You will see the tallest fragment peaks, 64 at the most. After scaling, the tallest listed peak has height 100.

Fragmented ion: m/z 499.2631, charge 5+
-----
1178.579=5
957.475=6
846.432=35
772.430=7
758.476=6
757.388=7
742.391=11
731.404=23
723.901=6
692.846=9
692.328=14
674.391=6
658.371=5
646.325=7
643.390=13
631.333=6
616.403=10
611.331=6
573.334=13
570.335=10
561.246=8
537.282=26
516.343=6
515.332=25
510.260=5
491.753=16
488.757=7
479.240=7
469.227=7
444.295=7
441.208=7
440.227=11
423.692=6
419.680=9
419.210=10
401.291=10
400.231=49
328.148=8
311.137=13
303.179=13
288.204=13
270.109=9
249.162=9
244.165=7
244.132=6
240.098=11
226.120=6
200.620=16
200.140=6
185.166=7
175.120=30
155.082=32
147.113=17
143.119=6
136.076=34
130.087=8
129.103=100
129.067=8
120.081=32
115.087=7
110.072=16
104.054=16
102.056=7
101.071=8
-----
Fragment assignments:
101.071,imm(Q)
102.056,imm(E)
104.054,imm(M)
110.072,imm(H)
120.081,imm(F)
175.120,y1
200.620,y3 2+
303.179,y2
400.231,y3
440.227,y8 2+
488.757,y9 2+
537.282,y10 2+
561.246,int PPHGDG
570.335,y5
646.325,b11 2+
742.391,y7
Candidate: LKDKDGNEFMLKPPHGDGLPQR
How sure: 90%
PTMs: none
Elemental formula: C109H174N32O33S
Calculated monoisotopic mass: 2491.2642 Da
Precursor error: +6.0 ppm
Explained intensity: 31%
Cleavages seen: 9 of 21
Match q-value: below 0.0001
Protein match: Aconitate hydratase, mitochondrial (ACO1, P19414)
Measured neutral mass: 2491.279 Da

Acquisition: Source organism: Saccharomyces cerevisiae. Experimental condition: material: mitochondria; genotype: fmp40 deletion; method: Orbitrap Exploris 480, DDA positive mode. The peptides come from proteins digested with trypsin. Ions fragmented via HCD.